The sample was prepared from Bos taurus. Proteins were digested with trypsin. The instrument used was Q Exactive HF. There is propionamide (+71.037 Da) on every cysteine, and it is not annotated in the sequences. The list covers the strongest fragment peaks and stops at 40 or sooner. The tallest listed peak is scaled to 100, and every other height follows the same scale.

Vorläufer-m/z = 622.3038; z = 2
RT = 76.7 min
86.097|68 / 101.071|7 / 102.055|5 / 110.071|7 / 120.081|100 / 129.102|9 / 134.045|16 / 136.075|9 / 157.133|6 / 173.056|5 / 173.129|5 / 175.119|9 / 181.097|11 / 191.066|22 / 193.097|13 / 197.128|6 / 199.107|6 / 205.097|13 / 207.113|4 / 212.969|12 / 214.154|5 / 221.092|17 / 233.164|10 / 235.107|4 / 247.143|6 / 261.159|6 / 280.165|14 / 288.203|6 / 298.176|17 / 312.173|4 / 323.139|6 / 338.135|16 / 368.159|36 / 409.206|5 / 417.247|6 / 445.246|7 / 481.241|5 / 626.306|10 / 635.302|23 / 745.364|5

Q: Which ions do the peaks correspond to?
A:
134.045 → y1
191.066 → y2
338.135 → y3
635.302 → y6
221.092 → b2
368.159 → b3
481.241 → b4
173.056 → y2-18
193.097 → a2
181.097 → internal-PT-18
199.107 → internal-PT
205.097 → internal-FG
233.164 → internal-FI-28
247.143 → internal-VF
261.159 → internal-FI
280.165 → internal-PTV-18
298.176 → internal-PTV
445.246 → internal-PTVF
86.097 → imm L/I
101.071 → imm Q
120.081 → imm F
136.075 → imm Y

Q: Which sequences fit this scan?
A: GYFIQPTVFGD
Confidence: 0.99

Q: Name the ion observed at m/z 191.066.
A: That peak, m/z 191.066, is y2: the last 2 residues (GD), charge 1+.

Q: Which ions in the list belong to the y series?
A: y1, y2, y3 and y6.

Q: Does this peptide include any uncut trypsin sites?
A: Zero missed sites.

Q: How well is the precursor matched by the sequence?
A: m/z calculated: 622.3033. Resulting error: +0.8 ppm.